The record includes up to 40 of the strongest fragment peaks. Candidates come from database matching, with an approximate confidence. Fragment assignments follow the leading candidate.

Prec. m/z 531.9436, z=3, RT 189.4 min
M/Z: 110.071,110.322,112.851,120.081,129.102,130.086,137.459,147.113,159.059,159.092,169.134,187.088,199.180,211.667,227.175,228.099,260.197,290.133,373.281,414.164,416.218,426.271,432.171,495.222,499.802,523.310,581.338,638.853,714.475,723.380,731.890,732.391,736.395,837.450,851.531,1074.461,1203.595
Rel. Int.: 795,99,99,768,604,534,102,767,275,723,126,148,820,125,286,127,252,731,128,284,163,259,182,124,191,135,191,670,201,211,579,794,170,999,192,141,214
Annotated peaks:
m/z 147.113: y1
m/z 260.197: y2
m/z 373.281: y3
m/z 714.475: y6
m/z 851.531: y7
m/z 426.271: y7(2+)
m/z 499.802: y8(2+)
m/z 581.338: y9(2+)
m/z 638.853: y10(2+)
m/z 731.890: y11(2+)
m/z 129.102: y1-18
m/z 130.086: y1-17
m/z 723.380: y11-17(2+)
m/z 290.133: a2
m/z 199.180: LL-28 internal
m/z 227.175: LL internal
m/z 110.071: H immonium
m/z 120.081: F immonium
m/z 159.092: W immonium
m/z 732.391: y11(2+) M+1
Top candidate: MWDYFHEVLLIK
ID confidence: 0.99
Molecular formula: C78H112N16O18S
Calculated mass: 1592.8061 Da
Precursor error: +1.8 ppm
Bonds covered: 9 of 11
Source protein: Ectonucleotide pyrophosphatase/phosphodiesterase family member 3 (Enpp3, Q6DYE8)
Organism: Mus musculus
Observed mass: 1592.809 Da
Residues whose order the peaks leave open: E7-L9

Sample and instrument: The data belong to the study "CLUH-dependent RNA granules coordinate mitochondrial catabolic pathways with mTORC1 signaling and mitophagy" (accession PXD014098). The sample derives from Mus musculus. The sample: material: primary hepatocytes; genotype: liver-specific Cluh knockout. Digestion of the proteins employed trypsin. Mass spectrometer Q Exactive, fragmentation HCD.